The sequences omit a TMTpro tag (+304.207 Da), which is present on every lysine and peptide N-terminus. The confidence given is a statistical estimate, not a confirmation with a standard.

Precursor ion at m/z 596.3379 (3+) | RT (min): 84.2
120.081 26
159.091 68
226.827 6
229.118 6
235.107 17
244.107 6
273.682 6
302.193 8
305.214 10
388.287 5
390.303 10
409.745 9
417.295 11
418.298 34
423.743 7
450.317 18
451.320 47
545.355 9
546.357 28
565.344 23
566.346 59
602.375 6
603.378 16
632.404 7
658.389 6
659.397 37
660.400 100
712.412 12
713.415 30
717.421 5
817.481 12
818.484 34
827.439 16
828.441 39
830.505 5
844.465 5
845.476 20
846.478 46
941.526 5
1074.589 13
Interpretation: IQGGWLDFDK - 0.99
Mods: only the fixed ones
Elemental formula: C71[13C]14H129N15[15N]4O22
Precursor error: +0.5 ppm
Intensity explained: 70%
Cleavages seen: 9 of 9
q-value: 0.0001
Source protein: Large ribosomal subunit protein uL1 (rplA, Q6MJ04)
Position in protein: 102-111
Protein's organism: Bdellovibrio bacteriovorus
Residues the ladder does not order: none
Peak labels:
120.081: F immonium
159.091: W immonium
229.118: internal-LD
244.107: internal-GW
305.214: intact tag
390.303: a1
418.298: b1
451.320: y1
546.357: b2
566.346: y2
603.378: b3
632.404: a4
660.400: b4
713.415: y3
818.484: a5
828.441: y4
846.478: b5
941.526: y5
1074.589: b7

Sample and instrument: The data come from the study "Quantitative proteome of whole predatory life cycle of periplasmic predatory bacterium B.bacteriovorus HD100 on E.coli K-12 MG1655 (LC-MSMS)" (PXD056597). Source species: Bdellovibrio bacteriovorus HD100. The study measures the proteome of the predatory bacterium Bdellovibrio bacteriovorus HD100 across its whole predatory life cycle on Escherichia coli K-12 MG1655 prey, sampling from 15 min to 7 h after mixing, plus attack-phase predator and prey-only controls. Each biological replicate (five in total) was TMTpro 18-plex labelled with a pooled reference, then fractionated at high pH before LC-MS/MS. The sample: strain: HD100 and K-12 MG1655; material: cell pellet; genotype: wild type; medium: Ca/HEPES buffer. The protease here was trypsin. Measurements were performed with Orbitrap Fusion Lumos as the instrument.